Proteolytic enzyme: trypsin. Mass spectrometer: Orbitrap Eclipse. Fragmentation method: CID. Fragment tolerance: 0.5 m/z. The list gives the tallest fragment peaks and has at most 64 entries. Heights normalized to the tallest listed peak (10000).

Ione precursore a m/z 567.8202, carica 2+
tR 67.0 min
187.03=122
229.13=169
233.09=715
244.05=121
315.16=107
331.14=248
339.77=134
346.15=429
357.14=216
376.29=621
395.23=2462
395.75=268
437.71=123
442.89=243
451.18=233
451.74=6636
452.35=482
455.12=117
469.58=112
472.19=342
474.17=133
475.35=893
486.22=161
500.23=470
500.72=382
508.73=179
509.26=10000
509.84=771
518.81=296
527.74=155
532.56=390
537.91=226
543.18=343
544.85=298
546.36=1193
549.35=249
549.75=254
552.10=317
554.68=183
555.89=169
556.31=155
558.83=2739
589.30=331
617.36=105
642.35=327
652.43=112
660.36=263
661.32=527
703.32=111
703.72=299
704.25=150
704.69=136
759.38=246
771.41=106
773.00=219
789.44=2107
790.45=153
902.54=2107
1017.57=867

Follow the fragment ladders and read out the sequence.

At charge 2+, a precursor m/z of 567.8202 gives a neutral mass of 1133.626 Da.

We read the y series from the C-terminus, starting from water plus a proton (19.018):
y2 233.09: +214.07 = maybe D + V, or L/I + T; order not shown
y3 346.15: +113.06 = L/I
y5 589.30: +243.15 = maybe D + Q, or E + N, or G + W, or R + S; order not shown
y6 660.36: +71.06 = A
y7 759.38: +99.02 = V
MH+ - last y ion: 375.25 = A with the terminal +304.21

b ladder (N-terminus first), start = proton (1.007):
b1 376.29: +375.28 = A with the terminal +304.21
b2 475.35: +99.06 = V
b3 546.36: +71.01 = A
b4 661.32: +114.96 = D
b5 789.44: +128.12 = Q
b6 902.54: +113.10 = L/I
b7 1017.57: +115.03 = D
Subtracting water and the last b ion from MH+: 99.05 = V

Matched to [+304.2071]-AVADQLDV, 1133.625 Da calc. These steps cannot tell L from I.

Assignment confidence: secure, 99%
Ions assigned:
  233.09 y2
  346.15 y3
  376.29 b1
  475.35 b2
  546.36 b3
  558.83 p-H2O 2+
  589.30 y5
  642.35 y6-H2O
  660.36 y6
  661.32 b4
  759.38 y7
  789.44 b5
  790.45 b5 M+1
  902.54 b6
  1017.57 b7